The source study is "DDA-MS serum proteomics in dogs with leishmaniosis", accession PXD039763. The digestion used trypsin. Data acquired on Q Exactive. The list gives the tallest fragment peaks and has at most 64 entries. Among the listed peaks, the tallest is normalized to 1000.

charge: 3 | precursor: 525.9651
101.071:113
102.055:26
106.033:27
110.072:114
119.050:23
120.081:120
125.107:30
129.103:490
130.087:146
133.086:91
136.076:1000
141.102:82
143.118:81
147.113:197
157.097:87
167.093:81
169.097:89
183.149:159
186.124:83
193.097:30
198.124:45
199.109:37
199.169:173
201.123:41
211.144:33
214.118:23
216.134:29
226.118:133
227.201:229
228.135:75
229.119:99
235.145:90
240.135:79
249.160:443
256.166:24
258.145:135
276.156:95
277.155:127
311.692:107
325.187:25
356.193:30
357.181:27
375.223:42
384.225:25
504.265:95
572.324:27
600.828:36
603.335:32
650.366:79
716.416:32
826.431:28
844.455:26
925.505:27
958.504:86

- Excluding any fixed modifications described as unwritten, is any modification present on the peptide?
  Yes, list carbamidomethylation on K5.

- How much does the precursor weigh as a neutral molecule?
  A neutral mass of 1574.873 Da follows from (m/z − 1.00728) × 3.

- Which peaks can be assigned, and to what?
  y1 +K (147.113); y2 +E (276.156); y3 +V (375.223); y4 +E (504.265); y5 +V (603.335); y6 +L (716.416); y8 +NQ (958.504); y9²⁺ +K[Carbamidomethyl] (572.324); y10²⁺ +G (600.828); y11²⁺ +V (650.366); b2 +LY (277.155); y1-H2O (129.103); y1-NH3 (130.087); y2-H2O (258.145); a2 (249.160); int VG (157.097); int VE-CO (201.123); int VE (229.119); int NQL (356.193); imm Q (101.071); imm E (102.055); imm Y (136.076)

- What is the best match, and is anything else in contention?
  LYVGK[Carbamidomethyl]NQLVEVEK
Confidence in the match: highly likely, 85%
Next best: -

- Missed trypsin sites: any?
  No, none.